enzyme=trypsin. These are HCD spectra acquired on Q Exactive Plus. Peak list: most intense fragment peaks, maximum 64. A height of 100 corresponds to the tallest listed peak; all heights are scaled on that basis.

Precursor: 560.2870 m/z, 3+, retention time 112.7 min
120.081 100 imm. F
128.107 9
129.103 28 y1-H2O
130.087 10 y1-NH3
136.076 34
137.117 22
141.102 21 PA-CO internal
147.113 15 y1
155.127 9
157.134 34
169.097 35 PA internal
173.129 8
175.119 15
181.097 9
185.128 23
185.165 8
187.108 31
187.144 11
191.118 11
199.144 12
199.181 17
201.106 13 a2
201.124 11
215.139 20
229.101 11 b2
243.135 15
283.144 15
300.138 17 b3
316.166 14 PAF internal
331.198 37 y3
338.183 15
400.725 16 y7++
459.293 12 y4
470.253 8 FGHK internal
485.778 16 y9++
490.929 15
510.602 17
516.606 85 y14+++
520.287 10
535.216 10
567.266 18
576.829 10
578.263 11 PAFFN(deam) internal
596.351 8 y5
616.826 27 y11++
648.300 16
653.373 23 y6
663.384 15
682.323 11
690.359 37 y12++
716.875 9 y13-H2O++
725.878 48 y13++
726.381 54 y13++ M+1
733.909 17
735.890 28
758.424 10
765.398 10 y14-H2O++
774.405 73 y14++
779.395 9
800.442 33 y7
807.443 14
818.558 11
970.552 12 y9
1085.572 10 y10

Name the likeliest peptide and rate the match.
MPAFFN(deam)GIFGHKPSK (0.99)